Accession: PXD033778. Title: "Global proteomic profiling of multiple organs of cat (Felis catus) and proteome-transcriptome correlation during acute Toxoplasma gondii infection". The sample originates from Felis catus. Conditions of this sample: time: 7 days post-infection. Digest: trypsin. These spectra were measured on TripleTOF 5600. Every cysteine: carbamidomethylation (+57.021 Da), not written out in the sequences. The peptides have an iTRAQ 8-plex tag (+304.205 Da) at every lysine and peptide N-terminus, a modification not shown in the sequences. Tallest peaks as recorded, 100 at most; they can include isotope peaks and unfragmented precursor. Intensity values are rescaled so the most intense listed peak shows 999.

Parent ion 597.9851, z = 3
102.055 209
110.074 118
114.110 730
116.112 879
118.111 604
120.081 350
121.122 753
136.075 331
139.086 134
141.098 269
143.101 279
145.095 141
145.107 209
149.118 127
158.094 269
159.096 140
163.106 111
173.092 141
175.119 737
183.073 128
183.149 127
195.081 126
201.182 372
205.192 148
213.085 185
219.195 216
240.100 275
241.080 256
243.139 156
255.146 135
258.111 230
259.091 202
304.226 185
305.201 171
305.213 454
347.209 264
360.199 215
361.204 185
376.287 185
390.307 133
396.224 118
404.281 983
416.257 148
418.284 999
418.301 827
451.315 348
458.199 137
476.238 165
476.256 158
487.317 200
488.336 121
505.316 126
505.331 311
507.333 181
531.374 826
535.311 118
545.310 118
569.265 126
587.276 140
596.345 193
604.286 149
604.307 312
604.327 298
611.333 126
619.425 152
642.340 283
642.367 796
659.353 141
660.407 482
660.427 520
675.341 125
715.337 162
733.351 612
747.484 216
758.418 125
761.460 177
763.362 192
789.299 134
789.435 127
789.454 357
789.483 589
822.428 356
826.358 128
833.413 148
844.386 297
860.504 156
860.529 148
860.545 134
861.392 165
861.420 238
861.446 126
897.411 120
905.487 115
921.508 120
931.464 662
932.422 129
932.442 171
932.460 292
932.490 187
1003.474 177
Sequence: LLEEAAQEQEATR [99%]
PTMs: only the fixed ones | Molecular formula: C68[13C]7H126N21[15N]O28 | Mass error: +1.0 ppm | Share of listed intensity explained: 37% | Cleavages seen: 11 of 12 | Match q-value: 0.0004 | Protein's organism: Felis catus | Measured neutral mass: 1790.933 Da | Order not fixed by the main ion series: A11-T12
Fragment annotation: 175.12 y1+, 347.21 y3+, 476.24 y4+, 604.31 y5+, 733.35 y6+, 861.39 y7+, 932.44 y8+, 1003.47 y9+, 418.30 b1+, 531.37 b2+, 660.43 b3+, 789.45 b4+, 860.50 b5+, 158.09 y1-NH3+, 587.28 y5-NH3+, 715.34 y6-H2O+, 844.39 y7-NH3+, 390.31 a1+, 102.06 immonium E, 305.21 intact tag, 114.11 reporter ion, 116.11 reporter ion, 118.11 reporter ion, 121.12 reporter ion